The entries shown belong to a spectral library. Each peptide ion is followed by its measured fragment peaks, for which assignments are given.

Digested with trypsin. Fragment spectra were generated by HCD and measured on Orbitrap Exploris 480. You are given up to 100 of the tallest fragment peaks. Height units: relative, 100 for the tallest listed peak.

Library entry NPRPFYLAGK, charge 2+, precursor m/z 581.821
-----
204.134 = 100 y2
775.386 = 78 b6
888.470 = 63 b7
959.507 = 63 b8
129.102 = 59 y1-H2O
275.171 = 53 y3
147.112 = 49 y1
860.475 = 43 a7
931.511 = 38 a8
1016.528 = 34 b9
573.308 = 31 precursor-NH3²⁺
130.086 = 27 y1-NH3
136.075 = 26 imm(Y)
186.123 = 23 y2-H2O
612.324 = 19 b5
368.204 = 16 b3
795.437 = 16 y7
988.532 = 15 a9
747.392 = 14 a6
110.071 = 13
1034.544 = 13
524.799 = 12 y9²⁺
388.196 = 10 b6²⁺
388.254 = 9 y4
942.485 = 8 b8-NH3
374.198 = 8
516.286 = 7 y9-NH3²⁺
572.816 = 6 precursor-H2O²⁺
871.448 = 6 b7-NH3
758.365 = 5 b6-NH3
187.107 = 5 y2-NH3
444.738 = 4 b7²⁺
1033.557 = 4
584.332 = 4 a5
595.298 = 4 b5-NH3
212.103 = 4 b2
914.484 = 4
120.080 = 4 imm(F)
178.053 = 4
204.121 = 4
556.284 = 4
551.320 = 3 y5
476.271 = 3 y8²⁺
351.177 = 3 b3-NH3
430.741 = 3
592.311 = 3 int. PFYLA
999.502 = 3 b9-NH3
934.509 = 3 y8-NH3
249.160 = 3
408.192 = 3 int. PFY
887.478 = 3
129.065 = 2 int. AG
245.129 = 2 int. PF
175.118 = 2
275.190 = 2
951.539 = 2 y8
564.798 = 2
112.087 = 2 imm(R-NH3)
169.096 = 2
494.113 = 2
699.613 = 2
496.285 = 2
585.347 = 2
860.579 = 2
845.469 = 2
541.691 = 2
774.398 = 2
621.379 = 2
147.725 = 2
238.196 = 2
118.773 = 2
353.218 = 2
200.137 = 2
450.209 = 2
115.021 = 2
733.347 = 2
209.080 = 2
242.666 = 2
324.212 = 2
394.699 = 2
118.080 = 2
192.813 = 2
135.190 = 2
116.675 = 2
275.156 = 1
-----
Posterior probability: 0.99

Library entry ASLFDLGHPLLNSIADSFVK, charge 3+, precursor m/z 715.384
-----
1303.725 = 100 y12
937.494 = 68 y17²⁺+i
120.081 = 66 imm(F)
254.150 = 58 b3-H2O
666.345 = 51 y6
110.071 = 51 imm(H)
173.128 = 41 int. SL-CO
542.270 = 37
936.998 = 35 y17²⁺
863.463 = 32 y16²⁺
159.076 = 32 b2
570.266 = 32
480.280 = 30 y4
131.081 = 30 a2
395.204 = 30
233.165 = 27
423.197 = 27 int. DLGH
980.504 = 26 y9
1093.588 = 24 y10
246.181 = 22 y2
866.463 = 20 y8
595.310 = 20 y5
147.113 = 20 y1
652.368 = 19 y12²⁺
994.039 = 18
129.102 = 17 y1-H2O
308.172 = 17 int. LGH
376.187 = 16 int. LFD
893.485 = 15
195.088 = 15 int. GH
805.949 = 14 y15²⁺
167.093 = 13 int. GH-CO
201.124 = 13 int. SL
720.896 = 13 y13²⁺
272.161 = 13 b3
779.429 = 12 y7
211.144 = 12 int. PL
393.247 = 9 y3
1077.558 = 8
1207.661 = 8
141.066 = 8 b2-H2O
712.886 = 8
746.422 = 8
604.327 = 7
749.404 = 7 y14²⁺
465.705 = 7
928.486 = 7 y17-NH3²⁺
263.103 = 7 int. FD
1335.618 = 7
1186.235 = 7
993.540 = 7 y18²⁺
1347.698 = 7 b13-H2O
711.889 = 7 y13-H2O²⁺
1358.539 = 6
275.425 = 6
824.444 = 6
391.236 = 6
387.002 = 6
214.950 = 6
202.082 = 6 int. NS
113.071 = 6
780.413 = 6
443.536 = 6
1132.623 = 6
1004.941 = 5
140.937 = 5
334.179 = 5 int. SFV
-----
Posterior probability: 0.99

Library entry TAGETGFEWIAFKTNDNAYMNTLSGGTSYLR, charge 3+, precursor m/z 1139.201
-----
840.420 = 100 y8
1168.594 = 74 y11
953.506 = 56 y9
753.389 = 52 y7
1299.634 = 48 y12
1462.703 = 35 y13
1054.550 = 34 y10
173.092 = 33 b2
1163.045 = 32
145.097 = 29 a2
1479.192 = 26
175.119 = 26 y1
230.113 = 24 b3
1312.639 = 24
1053.496 = 24 y19²⁺
1219.592 = 22 y22²⁺+i
129.102 = 20
1162.556 = 18 y21²⁺
120.081 = 17 imm(F)
1127.535 = 17 y20²⁺+i
1647.783 = 16 y15
136.076 = 16 imm(Y)
775.326 = 16 b8-H2O
1529.727 = 15
1445.677 = 15 y13-NH3
646.285 = 14 b7-H2O
1170.589 = 14
1451.194 = 14
187.071 = 13 int. GE
696.369 = 13 y6
1312.125 = 13 y23²⁺
1478.715 = 13
1470.688 = 13
1166.585 = 13
1154.545 = 13
980.420 = 13 b9+i
159.091 = 13 imm(W)
641.374 = 12
1282.605 = 12 y12-NH3
793.334 = 12 b8
1977.896 = 11 y18
1622.766 = 11
979.415 = 11 b9
341.145 = 11 b4-H2O
1649.773 = 11
1533.733 = 10 y14
961.400 = 10 b9-H2O
1480.239 = 10
1127.035 = 10 y20²⁺
359.156 = 10 b4
216.098 = 10 int. TN
1444.686 = 9 y13-H2O
226.118 = 9
1092.508 = 9 b10
331.160 = 9 a4
288.118 = 9 int. GET
357.178 = 9
538.297 = 9 y4
664.288 = 9 b7
692.294 = 9
2445.106 = 8
1074.490 = 8 b10-H2O
1098.515 = 8
1376.653 = 8 y24²⁺
1648.763 = 8 y30-H2O²⁺
1219.098 = 8 y22²⁺
212.103 = 8 b3-H2O
1151.573 = 8 y11-NH3
791.368 = 8
863.403 = 8
862.402 = 8
1211.077 = 8
1311.619 = 8 b12+i
1310.611 = 7 b12
424.181 = 7
1330.680 = 7
1270.564 = 7
1035.459 = 7
603.248 = 7
352.158 = 7
213.086 = 7 int. ET-H2O
639.344 = 7 y5
258.109 = 7 int. AGE
1145.026 = 7
1190.597 = 7
920.421 = 7
927.433 = 7
1025.468 = 7
977.452 = 7 b18²⁺
327.131 = 7
938.401 = 7
147.113 = 7
231.097 = 7 int. ET
916.420 = 7
1304.125 = 7
762.330 = 6
1303.136 = 6 y23-H2O²⁺
677.324 = 6
244.093 = 6
211.144 = 6
-----
Posterior probability: 0.99

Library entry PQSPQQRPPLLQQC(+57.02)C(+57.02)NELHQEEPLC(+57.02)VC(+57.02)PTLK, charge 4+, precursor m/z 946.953
-----
226.118 = 100 b2
313.150 = 57 b3
1187.232 = 53 y29³⁺
1158.221 = 42 y28³⁺
1087.560 = 38 y9
115.086 = 32
458.296 = 29 y4
942.950 = 27 precursor-NH3⁴⁺+i
198.123 = 27 a2
943.199 = 26 precursor-NH3⁴⁺+2i
110.071 = 18 imm(H)
1345.645 = 16 y11
942.699 = 15 precursor-NH3⁴⁺
618.326 = 14 y5
805.884 = 14 y13²⁺
1473.701 = 14 y12
1181.560 = 13
1216.601 = 13 y10
133.043 = 12 imm(C(cam))
900.084 = 12 b22³⁺
877.424 = 11 y7
1237.067 = 10
1224.243 = 9
147.112 = 9 y1
1193.551 = 8
938.695 = 8
260.196 = 8 y2
1031.481 = 8 b17²⁺
938.445 = 7
1349.624 = 7 b22²⁺
822.418 = 7 b7
1152.547 = 7
621.848 = 7 b11²⁺
216.097 = 6 int. QS
565.307 = 6 b10²⁺
544.283 = 6 y9²⁺
1610.761 = 6 y13
717.394 = 6 y6
685.878 = 6 b12²⁺
1229.918 = 6 y30³⁺
1088.022 = 6 b18²⁺
1043.995 = 6
1083.519 = 6
1144.003 = 6 y18²⁺
129.102 = 6 y1-H2O
1064.497 = 6
1172.549 = 5
918.438 = 5 y15-NH3²⁺
1456.689 = 5 y12-NH3
862.426 = 5 y14²⁺
130.086 = 5 y1-NH3
1199.509 = 5 y19-NH3²⁺
1552.195 = 5
1126.206 = 5
857.070 = 4 b21³⁺
1472.185 = 4
1263.546 = 4 y20-NH3²⁺
1108.027 = 4
1181.230 = 4
131.991 = 4
1218.594 = 4
295.139 = 4 b3-H2O
597.309 = 4
181.096 = 4
1156.552 = 4 b19²⁺
942.458 = 4 precursor-H2O⁴⁺
814.055 = 4 b20³⁺
932.440 = 4 b23³⁺
1482.194 = 4 y24²⁺
1208.030 = 4 y19²⁺
918.685 = 4
296.123 = 4 b3-NH3
988.798 = 4
1328.633 = 4
1329.100 = 4
938.196 = 4
1272.058 = 4 y20²⁺
341.126 = 4 int. C(+57.02)PT-H2O
869.418 = 4
886.672 = 4
771.369 = 4 b19³⁺
1000.479 = 4
1129.535 = 4
1023.471 = 4 b25³⁺
1285.603 = 4
1040.832 = 4
131.954 = 3
970.465 = 3
749.908 = 3 b13²⁺
993.467 = 3
440.285 = 3 y4-H2O
886.421 = 3
1509.187 = 3
359.136 = 3 int. C(+57.02)PT
1079.509 = 3 b18-NH3²⁺
894.413 = 3
1455.188 = 3
-----
Posterior probability: 0.99

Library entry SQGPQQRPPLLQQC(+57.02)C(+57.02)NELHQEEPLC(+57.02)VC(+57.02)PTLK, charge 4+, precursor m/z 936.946
-----
226.118 = 100 int. PQ
1173.888 = 85
1087.562 = 79 y9
933.190 = 65 precursor-NH3⁴⁺+2i
932.941 = 64 precursor-NH3⁴⁺+i
458.295 = 54 y4
115.086 = 51
110.071 = 47 imm(H)
198.123 = 41 int. PQ-CO
1216.590 = 40
932.692 = 39 precursor-NH3⁴⁺
886.740 = 35 b22³⁺
1216.906 = 33
1345.645 = 30 y11
133.042 = 30 imm(C(cam))
618.326 = 29 y5
805.885 = 27 y13²⁺
1011.465 = 26 b17²⁺
1329.609 = 23 b22²⁺
877.422 = 23 y7
1473.701 = 23 y12
928.686 = 22
147.112 = 19 y1
545.291 = 19 b10²⁺
782.389 = 19 b7
1168.215 = 18
601.834 = 18 b11²⁺
1210.900 = 18
928.437 = 17
843.726 = 17 b21³⁺
1068.006 = 17 b18²⁺
1217.058 = 16
800.712 = 16 b20³⁺
665.863 = 16 b12²⁺
283.139 = 16 int. QGP
1144.006 = 15 y18²⁺
260.196 = 15 y2
1330.587 = 15
758.026 = 13 b19³⁺
1208.031 = 13 y19²⁺
544.283 = 13 y9²⁺
1136.534 = 13 b19²⁺
928.188 = 12
129.102 = 11 y1-H2O
717.394 = 11 y6
881.065 = 11
908.679 = 11
862.426 = 11 y14²⁺
908.431 = 10
1610.760 = 10 y13
1152.530 = 10
1126.204 = 10
1202.663 = 10 b11
130.086 = 10 y1-NH3
1456.687 = 10 y12-NH3
1199.514 = 10 y19-NH3²⁺
980.126 = 10
1040.833 = 10
932.445 = 10 precursor-H2O⁴⁺
1088.008 = 9
729.894 = 9 b13²⁺
956.786 = 9 b24³⁺
1023.981 = 9
1272.058 = 9 y20²⁺
391.697 = 9 b7²⁺
1083.518 = 8
988.464 = 8 y24³⁺
181.096 = 8
1263.546 = 8 y20-NH3²⁺
1434.675 = 7 b24²⁺
341.126 = 7
1154.882 = 7
557.277 = 7
947.443 = 7
1001.132 = 7
370.171 = 7 b4
1010.129 = 7 b25³⁺
1329.100 = 7
1564.727 = 7
908.181 = 7
531.294 = 7
1220.236 = 7
1532.180 = 7
524.208 = 6 int. HQEE
1265.583 = 6
919.092 = 6 b23³⁺
1452.668 = 6
990.509 = 6 y8
1063.984 = 6 y17²⁺
764.036 = 6
440.284 = 6 y4-H2O
1322.110 = 6
1482.193 = 6 y24²⁺
-----
Posterior probability: 0.99

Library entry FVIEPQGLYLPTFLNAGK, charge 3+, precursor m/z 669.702
-----
847.465 = 100 y8
136.075 = 88 imm(Y)
424.236 = 32 y8²⁺
219.149 = 29 a2
120.081 = 28 imm(F)
771.402 = 24 b7
884.485 = 23 b8
649.366 = 20 y6
247.144 = 20 b2
750.414 = 20 y7
394.171 = 16
389.214 = 15 y4
502.298 = 14 y5
283.140 = 13 int. PQG
1047.549 = 13 b9
396.223 = 13 int. PQGL
226.118 = 12 int. PQ
960.549 = 11 y9
829.456 = 9 y8-H2O
171.112 = 9 int. GL
199.107 = 9 int. PT
507.255 = 9
1123.612 = 8 y10
346.175 = 8 int. PTF
760.402 = 8
830.445 = 8 y8-NH3
368.228 = 8
275.171 = 7 y3
559.287 = 7 int. PQGLY
337.150 = 7
489.271 = 6 b4
328.166 = 6 int. PTF-H2O
204.134 = 6 y2
644.329 = 6
479.260 = 5
249.160 = 5 int. LY-CO
801.412 = 5
525.265 = 5
573.301 = 5 int. PTFLN
531.293 = 5
459.260 = 5 int. LPTF
181.097 = 4 int. PT-H2O
386.204 = 4
360.227 = 4 b3
129.102 = 4 y1-H2O
243.133 = 4 int. IE
372.187 = 4 y4-NH3
642.363 = 4
638.351 = 4 y12-H2O²⁺
119.049 = 4
300.167 = 4
186.087 = 4 int. QG
1293.713 = 4 y12
805.422 = 3
357.694 = 3
672.379 = 3
688.328 = 3
431.264 = 3
556.276 = 3
934.468 = 3
115.087 = 3
147.112 = 3 y1
375.202 = 3 int. FLN
759.918 = 3 y14²⁺
706.353 = 3
627.308 = 3
299.172 = 3 int. QGL
277.154 = 3 int. LY
334.176 = 2 int. GLY
918.507 = 2
542.260 = 2
856.495 = 2 a8
755.450 = 2
753.387 = 2 b7-H2O
529.278 = 2
654.319 = 2
543.298 = 2
198.124 = 2 int. PQ-CO
684.334 = 2
948.479 = 2
655.340 = 2
719.372 = 2
480.778 = 2 y9²⁺
626.330 = 2
485.271 = 2 y5-NH3
867.471 = 2
673.373 = 2
732.403 = 2 y7-H2O
942.541 = 2 y9-H2O
143.118 = 2 int. GL-CO
785.418 = 2
413.249 = 2
215.139 = 2 int. IE-CO
645.344 = 2
442.746 = 2
376.185 = 2
1105.595 = 2 y10-H2O
616.344 = 2
1160.639 = 2 b10
462.233 = 2 int. QGLY
-----
Posterior probability: 0.99